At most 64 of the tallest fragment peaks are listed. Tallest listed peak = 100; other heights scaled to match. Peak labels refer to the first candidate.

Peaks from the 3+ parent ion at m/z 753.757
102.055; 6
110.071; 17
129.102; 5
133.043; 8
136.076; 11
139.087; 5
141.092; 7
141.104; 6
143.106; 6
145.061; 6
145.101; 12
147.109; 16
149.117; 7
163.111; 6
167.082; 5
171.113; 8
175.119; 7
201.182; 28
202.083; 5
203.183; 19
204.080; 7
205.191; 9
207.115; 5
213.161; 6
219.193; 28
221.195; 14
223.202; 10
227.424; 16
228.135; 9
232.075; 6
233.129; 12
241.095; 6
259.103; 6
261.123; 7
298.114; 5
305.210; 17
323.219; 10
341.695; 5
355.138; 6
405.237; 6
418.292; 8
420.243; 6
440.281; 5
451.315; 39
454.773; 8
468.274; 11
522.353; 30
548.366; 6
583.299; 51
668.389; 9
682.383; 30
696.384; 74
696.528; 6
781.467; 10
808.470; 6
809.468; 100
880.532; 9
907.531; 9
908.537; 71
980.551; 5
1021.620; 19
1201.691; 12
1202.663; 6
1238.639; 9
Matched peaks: {"451.32": "y_1", "522.35": "y_2", "682.38": "y_3", "341.70": "y_3(2+)", "980.55": "y_7", "1238.64": "y_11", "468.27": "b_1", "583.30": "b_2", "696.38": "b_3", "809.47": "b_4", "908.54": "b_5", "1021.62": "b_6", "440.28": "a_1", "668.39": "a_3", "145.06": "GS internal", "171.11": "IG internal", "202.08": "GGS internal", "204.08": "AC(+57.02)-CO internal", "213.16": "LV internal", "228.14": "IGG internal", "232.08": "AC(+57.02) internal", "259.10": "GGGS internal", "133.04": "immonium C(cam)", "136.08": "immonium Y", "305.21": "intact tag"}
Peptide call: (+304.21)-YDLLVIGGGSGGLAC(+57.02)AK(+304.21) (0.99)
Elemental formula: C86[13C]14H167N25[15N]2O29S | Calculated monoisotopic mass: 2258.2554 Da | Intensity explained: 60% | Backbone bonds with an ion: 10 of 16 | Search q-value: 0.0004 | Protein: thioredoxin-disulfide reductase (NADPH) (TXNRD2, A0A8C2S5F3) | Organism: Capra hircus | Neutral mass: 2258.249 Da

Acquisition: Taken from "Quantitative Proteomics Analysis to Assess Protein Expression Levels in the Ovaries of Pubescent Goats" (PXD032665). Sample: Capra hircus. The sample: strain: Anhui white goat; material: ovary; itraq mix: prepubertal and pubertal ovaries. The protein sample was treated with trypsin for digestion. The instrument in this experiment was Q Exactive HF.